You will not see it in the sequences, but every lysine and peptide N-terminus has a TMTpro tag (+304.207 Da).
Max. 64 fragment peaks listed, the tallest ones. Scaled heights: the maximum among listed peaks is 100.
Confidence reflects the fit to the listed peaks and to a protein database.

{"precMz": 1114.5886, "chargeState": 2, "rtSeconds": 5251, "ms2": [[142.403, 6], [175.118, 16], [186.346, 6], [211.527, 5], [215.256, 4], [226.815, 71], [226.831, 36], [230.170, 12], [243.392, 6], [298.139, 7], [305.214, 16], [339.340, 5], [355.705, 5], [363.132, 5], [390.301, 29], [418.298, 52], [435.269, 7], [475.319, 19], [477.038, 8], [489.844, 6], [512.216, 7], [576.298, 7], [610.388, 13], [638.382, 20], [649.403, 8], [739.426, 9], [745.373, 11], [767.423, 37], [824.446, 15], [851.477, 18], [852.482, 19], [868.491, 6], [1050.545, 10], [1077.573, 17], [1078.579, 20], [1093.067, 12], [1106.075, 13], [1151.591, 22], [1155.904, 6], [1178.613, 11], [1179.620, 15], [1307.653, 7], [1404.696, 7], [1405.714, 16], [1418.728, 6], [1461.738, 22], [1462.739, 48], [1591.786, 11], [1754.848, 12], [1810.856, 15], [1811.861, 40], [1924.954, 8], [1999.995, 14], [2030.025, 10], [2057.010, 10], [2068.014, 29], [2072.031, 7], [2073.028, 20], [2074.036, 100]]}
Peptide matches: {"LGYEGPETPEAMTLFIR": "good, 90%"}
Mods: only the fixed ones | Chemical formula: C95[13C]7H159N21[15N]2O30S | Calculated mass: 2227.1519 Da | Error: +4.8 ppm | Intensity explained: 44% | Backbone bonds with an ion: 12 of 16 | Measured neutral mass: 2227.163 Da | Order not fixed by the main ion series: P9-E10, A11-M12, T13-L14, F15-I16
Fragment assignments:
y1 175.12
internal-PEA 298.14
cleaved tag 305.21
a1 390.30
b1 418.30
y3 435.27
b2 475.32
a3 610.39
b3 638.38
y5 649.40
a4 739.43
b4 767.42
b5 824.45
y7 851.48
y7+i 852.48
b7 1050.55
y9 1077.57
y9+i 1078.58
precursor-NH3^2 1106.08
b8 1151.59
y10 1178.61
y10+i 1179.62
y11 1307.65
y13 1461.74
y16 1810.86

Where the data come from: Proteolytic enzyme: trypsin. Spectrometer: Orbitrap Fusion Lumos.